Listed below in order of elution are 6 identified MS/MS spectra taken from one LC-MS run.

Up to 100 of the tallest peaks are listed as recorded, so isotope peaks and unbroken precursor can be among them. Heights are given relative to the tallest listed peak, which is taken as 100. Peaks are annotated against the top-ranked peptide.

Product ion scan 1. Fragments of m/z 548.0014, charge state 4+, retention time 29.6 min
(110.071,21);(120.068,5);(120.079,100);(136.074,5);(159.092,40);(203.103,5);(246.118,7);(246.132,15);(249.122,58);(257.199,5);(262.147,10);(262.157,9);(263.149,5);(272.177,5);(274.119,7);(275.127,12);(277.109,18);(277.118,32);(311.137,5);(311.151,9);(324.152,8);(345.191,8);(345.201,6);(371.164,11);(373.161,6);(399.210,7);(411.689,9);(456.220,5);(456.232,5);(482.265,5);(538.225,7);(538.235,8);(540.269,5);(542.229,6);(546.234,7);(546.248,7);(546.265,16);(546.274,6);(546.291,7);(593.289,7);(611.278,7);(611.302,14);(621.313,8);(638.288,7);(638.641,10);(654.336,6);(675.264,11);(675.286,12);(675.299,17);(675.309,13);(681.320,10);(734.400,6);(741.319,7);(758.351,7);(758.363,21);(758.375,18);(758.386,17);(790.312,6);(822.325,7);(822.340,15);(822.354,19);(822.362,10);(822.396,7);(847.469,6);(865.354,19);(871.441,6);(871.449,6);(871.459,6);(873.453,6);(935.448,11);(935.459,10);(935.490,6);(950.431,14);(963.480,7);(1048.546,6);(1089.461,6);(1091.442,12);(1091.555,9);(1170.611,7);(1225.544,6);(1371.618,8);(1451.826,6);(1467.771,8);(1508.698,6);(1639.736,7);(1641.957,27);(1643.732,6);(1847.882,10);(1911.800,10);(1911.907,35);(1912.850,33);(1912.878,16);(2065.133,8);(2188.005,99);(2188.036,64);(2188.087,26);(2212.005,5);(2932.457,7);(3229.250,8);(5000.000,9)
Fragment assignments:
399.210  y3
546.248  y4
675.286  y5
822.354  y6
411.689  y6^2
935.448  y7
1048.546  y8
1371.618  y10
1508.698  y11
1639.736  y12
1912.878  y14
638.288  y14^3
681.320  y15^3
277.118  b2
1643.732  b12
822.362  b12^2
758.351  y6-CH4SO
871.441  y7-CH4SO
1170.611  y9-CH4SO
675.309  b10-H2O^2
249.122  a2
110.071  immonium H
120.079  immonium F
159.092  immonium W
Candidates, best first:
1) FESWMHHWLLFEM[Oxidation]SRH (very high)

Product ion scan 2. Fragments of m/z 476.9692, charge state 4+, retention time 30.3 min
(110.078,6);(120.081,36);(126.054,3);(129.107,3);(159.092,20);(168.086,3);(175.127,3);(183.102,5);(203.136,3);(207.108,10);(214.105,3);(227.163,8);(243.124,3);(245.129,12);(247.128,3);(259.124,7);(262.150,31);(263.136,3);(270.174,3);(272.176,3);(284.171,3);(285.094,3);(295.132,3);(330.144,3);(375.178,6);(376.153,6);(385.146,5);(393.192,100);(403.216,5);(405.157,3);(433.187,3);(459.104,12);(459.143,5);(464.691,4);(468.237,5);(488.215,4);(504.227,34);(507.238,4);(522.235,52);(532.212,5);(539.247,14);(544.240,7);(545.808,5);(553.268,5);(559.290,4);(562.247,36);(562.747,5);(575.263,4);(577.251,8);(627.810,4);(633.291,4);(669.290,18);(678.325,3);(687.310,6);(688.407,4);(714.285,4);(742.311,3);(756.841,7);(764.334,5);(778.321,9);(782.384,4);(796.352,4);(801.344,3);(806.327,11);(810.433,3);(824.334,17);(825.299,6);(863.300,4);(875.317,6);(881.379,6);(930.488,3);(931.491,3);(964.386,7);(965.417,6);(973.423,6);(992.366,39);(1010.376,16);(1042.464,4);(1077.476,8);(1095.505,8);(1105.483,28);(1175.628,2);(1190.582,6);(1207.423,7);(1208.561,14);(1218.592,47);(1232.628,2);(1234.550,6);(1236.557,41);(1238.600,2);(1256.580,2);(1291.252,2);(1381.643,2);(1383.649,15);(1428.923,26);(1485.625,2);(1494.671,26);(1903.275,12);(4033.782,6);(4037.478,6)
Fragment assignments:
262.150  y2
393.192  y3
522.235  y4
669.290  y5
782.384  y6
1218.592  y9
678.325  y10^2
824.334  b6
1010.376  b7
562.247  b8^2
375.178  b8^3
1236.557  b9
1383.649  b10
756.841  b11^2
245.129  y2-NH3
376.153  y3-NH3
504.227  y4-H2O
1485.625  y11-NH3
385.146  b3-H2O
806.327  b6-H2O
992.366  b7-H2O
1105.483  b8-H2O
1494.671  b11-H2O
1208.561  a9
120.081  immonium F
159.092  immonium W
562.747  b8^2+i
Candidates, best first:
1) ESWM[Oxidation]HHWLLFEMSR (high)

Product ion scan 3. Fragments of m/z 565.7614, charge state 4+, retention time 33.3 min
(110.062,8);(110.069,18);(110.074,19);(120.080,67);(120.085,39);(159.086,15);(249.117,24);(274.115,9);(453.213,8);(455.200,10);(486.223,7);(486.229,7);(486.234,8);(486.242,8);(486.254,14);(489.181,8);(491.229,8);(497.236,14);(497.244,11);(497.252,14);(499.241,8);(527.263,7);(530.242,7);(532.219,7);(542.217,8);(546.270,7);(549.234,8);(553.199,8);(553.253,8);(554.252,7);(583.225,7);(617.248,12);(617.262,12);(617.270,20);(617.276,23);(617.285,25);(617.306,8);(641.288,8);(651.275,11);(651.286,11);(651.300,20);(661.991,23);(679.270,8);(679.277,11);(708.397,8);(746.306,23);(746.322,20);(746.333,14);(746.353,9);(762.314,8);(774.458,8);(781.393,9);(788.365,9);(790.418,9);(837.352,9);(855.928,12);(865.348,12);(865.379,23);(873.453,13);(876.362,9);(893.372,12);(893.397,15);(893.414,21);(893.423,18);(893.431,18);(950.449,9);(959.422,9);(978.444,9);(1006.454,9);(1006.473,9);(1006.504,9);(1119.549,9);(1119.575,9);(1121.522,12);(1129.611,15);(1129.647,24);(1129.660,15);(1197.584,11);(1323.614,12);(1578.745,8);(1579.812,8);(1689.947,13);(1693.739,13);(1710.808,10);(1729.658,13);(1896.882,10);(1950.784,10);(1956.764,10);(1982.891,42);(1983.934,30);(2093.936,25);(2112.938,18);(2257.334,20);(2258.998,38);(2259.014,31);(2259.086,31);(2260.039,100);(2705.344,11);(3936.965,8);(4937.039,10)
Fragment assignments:
486.242  y4
617.285  y5
746.322  y6
893.397  y7
1006.473  y8
1119.549  y9
1579.812  y12
527.263  y12^3
1710.808  y13
855.928  y13^2
1896.882  y14
1983.934  y15
661.991  y15^3
2112.938  y16
876.362  y7-NH3
781.393  y12-H2O^2
1693.739  y13-NH3
532.219  b4-H2O
249.117  a2
2260.039  precursor
542.217  int. SWMH
110.069  immonium H
120.080  immonium F
Candidates, best first:
1) FESWMHHWLLFEMSRHS (very high)

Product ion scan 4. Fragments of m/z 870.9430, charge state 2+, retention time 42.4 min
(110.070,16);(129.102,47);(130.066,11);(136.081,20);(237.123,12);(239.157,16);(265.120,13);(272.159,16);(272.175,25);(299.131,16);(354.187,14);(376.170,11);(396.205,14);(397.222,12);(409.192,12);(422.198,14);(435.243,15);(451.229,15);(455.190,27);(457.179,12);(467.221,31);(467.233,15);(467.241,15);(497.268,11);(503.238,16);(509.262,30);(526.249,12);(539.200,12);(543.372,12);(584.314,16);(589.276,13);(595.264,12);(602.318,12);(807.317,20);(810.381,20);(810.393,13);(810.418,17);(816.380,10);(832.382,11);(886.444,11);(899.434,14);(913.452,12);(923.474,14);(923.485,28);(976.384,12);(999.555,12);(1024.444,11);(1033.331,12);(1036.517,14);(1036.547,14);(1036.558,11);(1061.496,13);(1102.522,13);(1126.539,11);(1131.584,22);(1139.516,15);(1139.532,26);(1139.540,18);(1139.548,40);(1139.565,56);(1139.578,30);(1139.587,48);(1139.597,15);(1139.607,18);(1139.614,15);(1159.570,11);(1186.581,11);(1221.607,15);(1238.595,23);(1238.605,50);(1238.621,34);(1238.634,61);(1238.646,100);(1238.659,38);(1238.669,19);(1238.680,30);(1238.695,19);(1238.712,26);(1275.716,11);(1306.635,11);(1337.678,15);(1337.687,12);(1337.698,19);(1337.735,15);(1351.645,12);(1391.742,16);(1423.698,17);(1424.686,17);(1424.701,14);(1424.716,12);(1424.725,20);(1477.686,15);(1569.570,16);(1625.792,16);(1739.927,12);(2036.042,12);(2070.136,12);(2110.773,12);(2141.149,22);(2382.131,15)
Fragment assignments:
272.175  y2
435.243  y3
810.393  y6
923.474  y7
1036.558  y8
1139.565  y9
1238.634  y10
1337.698  y11
1424.725  y12
503.238  b6
602.318  b7
1159.570  b12
1306.635  b13
1221.607  y10-NH3
299.131  b4-H2O
584.314  b7-H2O
913.452  b10-H2O
1131.584  a12
Candidates, best first:
1) SGTASVVCLLNNFYPR (very high)

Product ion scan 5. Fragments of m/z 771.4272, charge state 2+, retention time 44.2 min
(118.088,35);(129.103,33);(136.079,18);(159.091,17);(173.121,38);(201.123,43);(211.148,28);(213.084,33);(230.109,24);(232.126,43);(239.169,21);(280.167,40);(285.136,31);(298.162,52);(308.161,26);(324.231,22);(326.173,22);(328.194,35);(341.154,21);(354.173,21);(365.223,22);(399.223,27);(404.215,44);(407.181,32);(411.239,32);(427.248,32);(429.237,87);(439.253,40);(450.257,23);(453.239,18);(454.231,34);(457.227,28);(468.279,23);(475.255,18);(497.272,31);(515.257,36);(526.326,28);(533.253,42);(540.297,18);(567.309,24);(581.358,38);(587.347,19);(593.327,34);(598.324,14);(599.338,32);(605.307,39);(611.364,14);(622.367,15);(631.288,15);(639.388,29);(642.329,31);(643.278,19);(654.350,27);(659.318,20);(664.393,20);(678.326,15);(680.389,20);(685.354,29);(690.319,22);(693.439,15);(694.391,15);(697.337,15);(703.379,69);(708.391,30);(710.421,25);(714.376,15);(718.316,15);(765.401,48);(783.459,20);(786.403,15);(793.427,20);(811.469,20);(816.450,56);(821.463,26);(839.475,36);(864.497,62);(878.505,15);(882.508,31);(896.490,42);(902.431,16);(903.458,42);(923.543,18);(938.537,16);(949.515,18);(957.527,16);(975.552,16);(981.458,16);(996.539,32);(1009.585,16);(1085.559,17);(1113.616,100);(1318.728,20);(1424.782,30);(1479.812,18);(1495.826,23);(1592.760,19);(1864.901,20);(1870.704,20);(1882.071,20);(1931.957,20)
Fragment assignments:
118.088  y1
232.126  y3
404.215  y5
533.253  y6
703.379  y8
816.450  y9
903.458  y10
1113.616  y12
328.194  b3
429.237  b4
639.388  b6
839.475  b8
896.490  b9
1009.585  b10
1424.782  b15
515.257  y6-H2O
685.354  y8-H2O
411.239  b4-H2O
708.391  b7-H2O
821.463  b8-H2O
878.505  b9-H2O
201.123  a2
399.223  int. TPLS
468.279  int. PLSLG
Candidates, best first:
1) LDVTPLSLGIETAGGV (very high)

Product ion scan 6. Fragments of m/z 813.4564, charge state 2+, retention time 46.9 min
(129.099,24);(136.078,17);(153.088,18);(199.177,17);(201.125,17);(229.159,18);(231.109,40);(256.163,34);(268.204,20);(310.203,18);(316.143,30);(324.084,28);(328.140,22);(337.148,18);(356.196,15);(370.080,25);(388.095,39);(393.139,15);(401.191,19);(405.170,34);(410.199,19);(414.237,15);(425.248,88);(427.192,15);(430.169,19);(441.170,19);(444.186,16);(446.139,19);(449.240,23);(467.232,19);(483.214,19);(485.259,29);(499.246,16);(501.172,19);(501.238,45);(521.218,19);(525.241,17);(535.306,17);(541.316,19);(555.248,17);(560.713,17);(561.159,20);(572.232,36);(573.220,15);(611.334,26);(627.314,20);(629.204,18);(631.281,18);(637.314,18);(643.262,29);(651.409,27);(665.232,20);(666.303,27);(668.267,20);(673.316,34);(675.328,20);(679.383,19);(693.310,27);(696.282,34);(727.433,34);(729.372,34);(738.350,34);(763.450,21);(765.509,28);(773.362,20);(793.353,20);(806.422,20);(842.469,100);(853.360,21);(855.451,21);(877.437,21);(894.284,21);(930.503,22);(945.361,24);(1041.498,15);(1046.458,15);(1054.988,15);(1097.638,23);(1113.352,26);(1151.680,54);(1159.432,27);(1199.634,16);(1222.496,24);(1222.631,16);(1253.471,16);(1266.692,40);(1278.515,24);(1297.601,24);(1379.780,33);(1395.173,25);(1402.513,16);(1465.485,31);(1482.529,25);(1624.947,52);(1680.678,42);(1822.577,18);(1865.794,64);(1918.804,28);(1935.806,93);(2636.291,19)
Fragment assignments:
541.316  b5
729.372  b7
842.469  b8
1151.680  b11
1266.692  b12
1379.780  b13
356.196  b7-H2O^2
Candidates, best first:
1) DPKISTSLPVLDLID (high)

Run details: Biological source: Homo sapiens. Recorded for this sample: run type: fraction series; strain: IHW09052; material: HLA-homozygous B lymphoblastoid cells; medium: RPMI with 15% fetal bovine serum and sodium pyruvate; extract: HLA-DQ-bound peptides (SPVL3 antibody affinity eluate); fraction: RP-HPLC fraction 26. Digestion protocol: none (no protease). Spectra were acquired on TripleTOF 5600.